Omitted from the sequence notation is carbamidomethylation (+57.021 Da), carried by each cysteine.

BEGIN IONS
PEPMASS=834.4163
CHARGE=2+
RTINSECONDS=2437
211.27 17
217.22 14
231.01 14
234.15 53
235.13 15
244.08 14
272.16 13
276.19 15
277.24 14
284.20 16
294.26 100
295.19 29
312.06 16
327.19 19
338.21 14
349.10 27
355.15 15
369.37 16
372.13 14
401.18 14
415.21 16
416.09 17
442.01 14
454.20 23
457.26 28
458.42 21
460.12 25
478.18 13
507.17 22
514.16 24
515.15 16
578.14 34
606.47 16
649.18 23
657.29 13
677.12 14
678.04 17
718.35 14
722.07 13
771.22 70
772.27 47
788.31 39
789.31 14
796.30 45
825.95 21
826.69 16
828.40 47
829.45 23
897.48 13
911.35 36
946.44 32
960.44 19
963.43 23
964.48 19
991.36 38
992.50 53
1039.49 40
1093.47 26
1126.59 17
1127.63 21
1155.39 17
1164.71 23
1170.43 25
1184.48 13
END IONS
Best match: RVVVMADGYYGYFK 0.99
Mods: none | Molecular formula: C79H114N18O20S | Calculated mass: 1666.8177 Da | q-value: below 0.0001 | From protein: Iron(3+)-hydroxamate-binding protein FhuD (fhuD, P37580) | Organism: Bacillus subtilis | Observed mass: 1666.818 Da | Order not fixed by the main ion series: R1-V3, M5-D7, F13-K14
Annotation: y2 at 294.26, a3 at 327.19, b3-17 at 338.21, b3 at 355.15, b4 at 454.20, y3 at 457.26, y4 at 514.16, y11^2 at 657.29, y5 at 677.12, b7 at 771.22, b8 at 828.40, b8 iso1 at 829.45, y7 at 897.48, b9 at 991.36

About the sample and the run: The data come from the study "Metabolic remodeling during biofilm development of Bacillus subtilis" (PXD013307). Sample: Bacillus subtilis subsp. subtilis NCIB 3610 = ATCC 6051 = DSM 10. Sample details: strain: NCIB 3610; material: pellicle biofilm cells; time: 28 h. enzyme=trypsin. Fragmentation method: HCD. Fragment tolerance: 0.5 m/z.